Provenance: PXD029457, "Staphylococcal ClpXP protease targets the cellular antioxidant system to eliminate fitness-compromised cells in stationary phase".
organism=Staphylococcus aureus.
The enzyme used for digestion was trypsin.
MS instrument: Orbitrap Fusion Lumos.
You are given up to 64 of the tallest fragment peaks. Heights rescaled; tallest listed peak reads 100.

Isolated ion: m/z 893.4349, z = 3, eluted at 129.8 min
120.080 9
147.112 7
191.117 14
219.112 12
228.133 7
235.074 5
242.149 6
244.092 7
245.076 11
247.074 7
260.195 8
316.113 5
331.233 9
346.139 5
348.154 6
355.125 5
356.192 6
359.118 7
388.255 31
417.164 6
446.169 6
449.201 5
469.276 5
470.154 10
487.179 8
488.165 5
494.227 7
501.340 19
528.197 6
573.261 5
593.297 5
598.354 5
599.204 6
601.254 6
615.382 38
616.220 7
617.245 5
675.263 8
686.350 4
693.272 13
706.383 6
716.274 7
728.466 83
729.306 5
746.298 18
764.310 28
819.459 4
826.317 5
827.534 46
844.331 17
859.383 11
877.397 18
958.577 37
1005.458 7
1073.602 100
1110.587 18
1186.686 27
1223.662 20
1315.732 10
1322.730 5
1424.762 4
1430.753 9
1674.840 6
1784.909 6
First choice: AFETEDAIQN[+0.9840]GADEIDMVINIGALK
Posterior probability: 0.95
PTMs: deamidation on N10; Calculated mass: 2677.2793 Da; Explained intensity: 76%; Backbone bonds with an ion: 20 of 24; Observed mass: 2677.283 Da; Order not fixed by the main ion series: A1-F2, E5-D6, N10-A12
Fragment assignments:
120.080 9 imm. F
147.112 7 y(1)+
191.117 14 a(2)+
219.112 12 b(2)+
228.133 7 int(IN)
235.074 5 unassigned
242.149 6 int(IQ)
244.092 7 int(QN[+0.9840])
245.076 11 int(ED)
247.074 7 int(DM)
260.195 8 y(2)+
316.113 5 int(EDA)
331.233 9 y(3)+
346.139 5 unassigned
348.154 6 b(3)+
355.125 5 unassigned
356.192 6 int(NIGA)
359.118 7 int(N[+0.9840]GAD)
388.255 31 y(4)+
417.164 6 int(TEDA)
446.169 6 unassigned
449.201 5 b(4)+
469.276 5 unassigned
470.154 10 unassigned
487.179 8 unassigned
488.165 5 unassigned
494.227 7 unassigned
501.340 19 y(5)+
528.197 6 unassigned
573.261 5 unassigned
593.297 5 unassigned
598.354 5 y(6)-NH3+
599.204 6 unassigned
601.254 6 unassigned
615.382 38 y(6)+
616.220 7 unassigned
617.245 5 unassigned
675.263 8 b(6)-H2O+
686.350 4 unassigned
693.272 13 b(6)+
706.383 6 unassigned
716.274 7 unassigned
728.466 83 y(7)+
729.306 5 unassigned
746.298 18 b(7)-H2O+
764.310 28 b(7)+
819.459 4 unassigned
826.317 5 unassigned
827.534 46 y(8)+
844.331 17 unassigned
859.383 11 b(8)-H2O+
877.397 18 b(8)+
958.577 37 y(9)+
1005.458 7 b(9)+
1073.602 100 y(10)+
1110.587 18 unassigned
1186.686 27 y(11)+
1223.662 20 unassigned
1315.732 10 y(12)+
1322.730 5 unassigned
1424.762 4 unassigned
1430.753 9 y(13)+
1674.840 6 unassigned
1784.909 6 unassigned